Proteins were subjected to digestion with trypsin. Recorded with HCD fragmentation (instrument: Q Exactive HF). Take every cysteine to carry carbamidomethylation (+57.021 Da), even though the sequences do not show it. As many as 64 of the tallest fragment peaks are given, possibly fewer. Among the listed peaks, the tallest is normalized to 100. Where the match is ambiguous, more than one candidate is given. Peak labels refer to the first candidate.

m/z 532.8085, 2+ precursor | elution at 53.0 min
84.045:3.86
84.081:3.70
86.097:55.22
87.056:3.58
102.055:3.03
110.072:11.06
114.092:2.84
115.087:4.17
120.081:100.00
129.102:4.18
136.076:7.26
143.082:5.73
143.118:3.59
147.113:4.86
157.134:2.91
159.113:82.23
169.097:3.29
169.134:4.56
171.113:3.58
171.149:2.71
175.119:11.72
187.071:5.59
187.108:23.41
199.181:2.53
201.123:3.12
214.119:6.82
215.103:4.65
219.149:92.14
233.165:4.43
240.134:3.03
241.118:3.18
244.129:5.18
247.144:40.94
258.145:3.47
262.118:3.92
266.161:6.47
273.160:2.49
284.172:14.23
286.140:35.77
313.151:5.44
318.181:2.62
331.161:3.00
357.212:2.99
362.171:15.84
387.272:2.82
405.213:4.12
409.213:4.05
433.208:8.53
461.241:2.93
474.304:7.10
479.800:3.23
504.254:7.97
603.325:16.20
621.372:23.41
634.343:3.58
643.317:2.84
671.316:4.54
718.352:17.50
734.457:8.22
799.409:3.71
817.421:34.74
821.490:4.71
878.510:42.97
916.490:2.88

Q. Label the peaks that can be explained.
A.
175.119  y1
387.272  y3
474.304  y4
621.372  y5
734.457  y6
821.490  y7
878.510  y8
187.108  b2
244.129  b3
331.161  b4
169.097  b2-H2O
313.151  b4-H2O
159.113  a2
201.123  internal-SI
240.134  internal-GSI-H2O
258.145  internal-GSI
357.212  internal-VGSI
405.213  internal-GSIF
86.097  imm. L/I
120.081  imm. F

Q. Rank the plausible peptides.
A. SVGSIFSVLR
Conf.: 0.99

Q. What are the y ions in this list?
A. y1, y3, y4, y5, y6, y7 and y8.

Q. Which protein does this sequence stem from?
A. Fructose-1,6-bisphosphatase class 1 2 (fbp2, P19911), residues 136 to 145 (other genes whose proteins hold it: 1).

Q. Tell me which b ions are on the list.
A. b2, b3 and b4.

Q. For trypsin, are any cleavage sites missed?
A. The peptide contains none.